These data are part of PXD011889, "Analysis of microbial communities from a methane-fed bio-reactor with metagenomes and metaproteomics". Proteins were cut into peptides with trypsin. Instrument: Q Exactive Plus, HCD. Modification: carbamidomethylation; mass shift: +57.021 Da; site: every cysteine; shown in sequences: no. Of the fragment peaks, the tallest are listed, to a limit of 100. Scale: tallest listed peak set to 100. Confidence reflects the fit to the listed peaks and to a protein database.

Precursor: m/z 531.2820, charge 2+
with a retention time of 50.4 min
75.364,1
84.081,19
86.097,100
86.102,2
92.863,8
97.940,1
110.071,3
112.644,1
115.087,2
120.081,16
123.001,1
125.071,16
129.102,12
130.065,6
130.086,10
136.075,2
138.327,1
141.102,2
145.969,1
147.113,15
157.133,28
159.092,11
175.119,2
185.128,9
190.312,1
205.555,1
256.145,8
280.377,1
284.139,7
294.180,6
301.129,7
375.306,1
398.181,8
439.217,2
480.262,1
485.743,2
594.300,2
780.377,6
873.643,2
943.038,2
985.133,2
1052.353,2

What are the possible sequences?
* LAPWNWFK (confidence 99%)

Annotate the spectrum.
imm K-17	84.081
imm L/I	86.097
imm F	120.081
y1-18	129.102
y1-17	130.086
y1	147.113
a2	157.133
imm W	159.092
b2	185.128
int. PW-28	256.145
int. PW	284.139
y2	294.180
int. WN	301.129
int. PWN	398.181
y6(2+)	439.217
y3	480.262
y4	594.300
y5	780.377

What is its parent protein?
Hsp20/alpha crystallin family protein (EA658_01435, A0ABY1WHR6, Pseudoxanthomonas winnipegensis), residues 8 to 15; it is shared, with other genes numbering 2.

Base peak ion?
The peak at m/z 86.097 comes from imm L/I, that is, the immonium ion of leucine or isoleucine.

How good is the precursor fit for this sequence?
We calculate m/z 531.2820, so the error is 0.0 ppm.